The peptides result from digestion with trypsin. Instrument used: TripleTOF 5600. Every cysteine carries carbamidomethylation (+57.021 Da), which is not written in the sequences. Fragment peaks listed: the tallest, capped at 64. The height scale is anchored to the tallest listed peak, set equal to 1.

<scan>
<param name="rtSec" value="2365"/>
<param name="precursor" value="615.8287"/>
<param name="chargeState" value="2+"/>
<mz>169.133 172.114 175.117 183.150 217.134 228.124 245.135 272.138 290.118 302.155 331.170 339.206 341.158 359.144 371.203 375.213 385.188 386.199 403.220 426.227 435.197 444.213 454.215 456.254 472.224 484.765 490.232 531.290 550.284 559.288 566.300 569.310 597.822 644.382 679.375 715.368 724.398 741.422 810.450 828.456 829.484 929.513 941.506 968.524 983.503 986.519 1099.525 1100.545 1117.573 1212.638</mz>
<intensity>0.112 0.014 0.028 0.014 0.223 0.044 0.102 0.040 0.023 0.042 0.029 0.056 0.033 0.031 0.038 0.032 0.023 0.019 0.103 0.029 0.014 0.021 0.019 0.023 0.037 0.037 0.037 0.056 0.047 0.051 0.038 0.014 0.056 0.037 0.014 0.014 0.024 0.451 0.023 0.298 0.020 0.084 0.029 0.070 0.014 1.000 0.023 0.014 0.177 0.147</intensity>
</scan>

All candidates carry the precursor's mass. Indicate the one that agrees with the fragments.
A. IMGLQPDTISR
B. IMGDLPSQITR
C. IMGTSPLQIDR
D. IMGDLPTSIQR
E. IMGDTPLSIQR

The answer is IMGTSPLQIDR, option C. Matches (b and y ions) = 7 for A, 7 for B, 13 for C, 7 for D and 7 for E.

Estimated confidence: 99%
Fragment assignments:
175.117,y1
217.134,a2
245.135,b2
272.138,y2-18
290.118,internal MGT
302.155,b3
339.206,internal PLQ
385.188,b4-18
386.199,y3-17
456.254,y8-18^2+
472.224,b5-18
484.765,y9-18^2+
490.232,b5
531.290,y4
550.284,y10-18^2+
559.288,y10^2+
644.382,y5
724.398,y6-17
741.422,y6
810.450,y7-18
828.456,y7
929.513,y8
941.506,b9
968.524,y9-18
986.519,y9
1100.545,y10-17
1117.573,y10